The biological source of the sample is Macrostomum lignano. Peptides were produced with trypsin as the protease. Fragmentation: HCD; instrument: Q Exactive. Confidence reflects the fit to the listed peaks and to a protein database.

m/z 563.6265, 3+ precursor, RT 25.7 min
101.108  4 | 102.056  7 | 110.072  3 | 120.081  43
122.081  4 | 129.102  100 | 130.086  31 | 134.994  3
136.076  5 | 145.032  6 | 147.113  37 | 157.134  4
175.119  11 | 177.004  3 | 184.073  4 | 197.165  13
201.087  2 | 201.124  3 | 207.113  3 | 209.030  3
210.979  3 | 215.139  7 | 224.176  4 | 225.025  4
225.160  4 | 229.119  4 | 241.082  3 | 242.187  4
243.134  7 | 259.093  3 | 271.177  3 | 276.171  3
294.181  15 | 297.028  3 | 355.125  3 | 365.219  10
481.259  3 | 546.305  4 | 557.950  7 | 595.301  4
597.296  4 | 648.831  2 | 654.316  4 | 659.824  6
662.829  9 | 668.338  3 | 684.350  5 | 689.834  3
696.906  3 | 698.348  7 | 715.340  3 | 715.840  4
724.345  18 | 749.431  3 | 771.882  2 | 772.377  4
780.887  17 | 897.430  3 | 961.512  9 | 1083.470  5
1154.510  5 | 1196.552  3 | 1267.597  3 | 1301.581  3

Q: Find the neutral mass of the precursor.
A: It is 1687.858 Da, since (m/z − 1.00728) × 3 gives that value.

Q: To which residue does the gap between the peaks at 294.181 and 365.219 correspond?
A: A residue mass of 71.037, that of alanine (A), matches the observed gap of 71.038.

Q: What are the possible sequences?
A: {"KLEENNPDRVEAFK": "secure"}

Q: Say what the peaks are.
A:
- y1, 147.113
- y2, 294.181
- y3, 365.219
- y6, 749.431
- y8, 961.512
- y8 2+, 481.259
- y10 2+, 595.301
- y11 2+, 659.824
- y12 2+, 724.345
- y13 2+, 780.887
- b2, 242.187
- b11 2+, 662.829
- b12 2+, 698.348
- b13 2+, 771.882
- y1-H2O, 129.102
- y1-NH3, 130.086
- y2-H2O, 276.171
- y12-H2O 2+, 715.340
- y13-NH3 2+, 772.377
- b2-H2O, 224.176
- b2-NH3, 225.160
- b11-NH3 2+, 654.316
- b12-NH3 2+, 689.834
- a1, 101.108
- p-NH3 3+, 557.950
- int EA, 201.087
- int VE-CO, 201.124
- int LE-CO, 215.139
- int VE, 229.119
- int EE-H2O, 241.082
- int LE, 243.134
- int EE, 259.093
- int PDRVE, 597.296
- int PDRVEA, 668.338
- imm E, 102.056
- imm F, 120.081
- y12-H2O 2+ isotope, 715.840

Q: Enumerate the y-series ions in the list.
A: y1, y2, y3, y6, y8, y10, y11, y12 and y13.

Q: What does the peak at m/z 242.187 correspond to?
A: The peak at m/z 242.187 is b2: the first 2 residues (KL), charge 1+.